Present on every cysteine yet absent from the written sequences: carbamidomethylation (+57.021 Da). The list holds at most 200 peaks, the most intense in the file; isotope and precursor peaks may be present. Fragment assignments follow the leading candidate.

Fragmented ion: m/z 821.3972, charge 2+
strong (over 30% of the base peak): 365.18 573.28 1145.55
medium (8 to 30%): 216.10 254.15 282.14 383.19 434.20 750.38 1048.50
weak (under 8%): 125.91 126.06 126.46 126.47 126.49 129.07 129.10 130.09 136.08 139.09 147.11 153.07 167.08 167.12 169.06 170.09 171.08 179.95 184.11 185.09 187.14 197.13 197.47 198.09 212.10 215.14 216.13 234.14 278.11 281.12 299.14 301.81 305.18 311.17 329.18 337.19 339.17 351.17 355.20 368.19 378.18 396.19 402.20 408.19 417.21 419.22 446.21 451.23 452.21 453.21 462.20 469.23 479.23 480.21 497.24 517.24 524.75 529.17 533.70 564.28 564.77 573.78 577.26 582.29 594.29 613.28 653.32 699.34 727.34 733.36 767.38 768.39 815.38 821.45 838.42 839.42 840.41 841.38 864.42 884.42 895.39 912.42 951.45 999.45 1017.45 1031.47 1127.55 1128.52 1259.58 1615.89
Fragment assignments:
mz,ion
129.10,y1-18
130.09,y1-17
136.08,imm. Y
147.11,y1
167.08,PS-18 internal
169.06,b2
184.11,NP-28 internal
185.09,PS internal
187.14,IT-28 internal
197.13,IT-18 internal
198.09,TN-18 internal
212.10,NP internal
215.14,IT internal
216.10,TN internal
216.13,y2-18
234.14,y2
254.15,a3
278.11,YN internal
281.12,PSN-18 internal
282.14,b3
299.14,PSN internal
305.18,y3
311.17,ITN-18 internal
329.18,ITN internal
355.20,a4
365.18,b4-18
383.19,b4
396.19,NPPS internal
402.20,y4-17
419.22,y4
446.21,NPAY internal
479.23,b5-18
480.21,b5-17
497.24,b5
517.24,PAYNA internal
524.75,y10^2
564.28,y5-18
564.77,y11-17^2
573.28,y11^2
573.78,y11^2+i
577.26,b6-17
582.29,y5
594.29,b6
653.32,y6
733.36,y7-17
750.38,y7
864.42,y8
951.45,y9
1031.47,y10-17
1048.50,y10
1127.55,y11-18
1128.52,y11-17
1145.55,y11
Sequence: [-17.0265]-QGITNPPSNPAYNASK - 99%
Modifications: cyclisation to pyroglutamate on the N-terminus | Chemical formula: C71H108N20O25 | Monoisotopic mass: 1640.7794 Da | Bonds covered: 14 of 15 | Source protein: 20beta-hydroxysteroid dehydrogenase (SMACR_07804, A0A8S8ZKZ8) | Organism: Sordaria macrospora | Stretches of unproven order: Q1-G2

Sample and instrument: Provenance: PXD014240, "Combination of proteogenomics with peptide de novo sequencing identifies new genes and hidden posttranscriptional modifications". Derived from Sordaria macrospora. Conditions of this sample: strain: R19027 (wild type); genotype: wild type; genome: PRJNA391581; material: mycelium; time: 7 days; medium: BMM liquid medium; method: trypsin digestion, pH 8. Protein cleavage by trypsin.